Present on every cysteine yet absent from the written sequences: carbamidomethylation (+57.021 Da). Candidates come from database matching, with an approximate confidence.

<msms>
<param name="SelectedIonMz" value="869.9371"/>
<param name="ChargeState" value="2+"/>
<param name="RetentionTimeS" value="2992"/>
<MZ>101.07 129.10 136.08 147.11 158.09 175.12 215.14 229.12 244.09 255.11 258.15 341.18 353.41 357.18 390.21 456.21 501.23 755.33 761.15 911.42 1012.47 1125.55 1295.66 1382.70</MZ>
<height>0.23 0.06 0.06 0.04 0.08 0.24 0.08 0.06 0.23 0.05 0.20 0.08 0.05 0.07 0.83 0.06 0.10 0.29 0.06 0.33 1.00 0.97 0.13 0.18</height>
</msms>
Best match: IDQSGIITGVYSN[+0.9840]GASR (high, 98%)
Modifications: deamidation on N13 | Elemental formula: C73H119N21O28 | Monoisotopic mass: 1737.8533 Da | Mass error: +3.6 ppm | From protein: Flagellar hook protein FlgE (flgE, Q56326) | Neutral mass: 1737.860 Da | Stretches of unproven order: I1-D2, G9-V10, Y11-N13, G14-S16
What each peak is:
* 101.07 = imm(Q)
* 136.08 = imm(Y)
* 158.09 = y1-NH3
* 175.12 = y1
* 215.14 = int(IT)
* 229.12 = b2
* 244.09 = int(DQ)
* 258.15 = int(SGI)
* 357.18 = b3
* 390.21 = y4
* 456.21 = y9^2
* 501.23 = b5
* 755.33 = y7
* 911.42 = y9
* 1012.47 = y10
* 1125.55 = y11
* 1295.66 = y13
* 1382.70 = y14

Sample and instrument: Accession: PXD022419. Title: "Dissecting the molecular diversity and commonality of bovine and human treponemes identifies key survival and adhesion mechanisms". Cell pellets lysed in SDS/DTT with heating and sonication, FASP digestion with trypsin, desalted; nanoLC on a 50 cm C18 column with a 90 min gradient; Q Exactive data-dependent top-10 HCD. Sample details: material: cell pellet. Digested with trypsin. MS used: Q Exactive.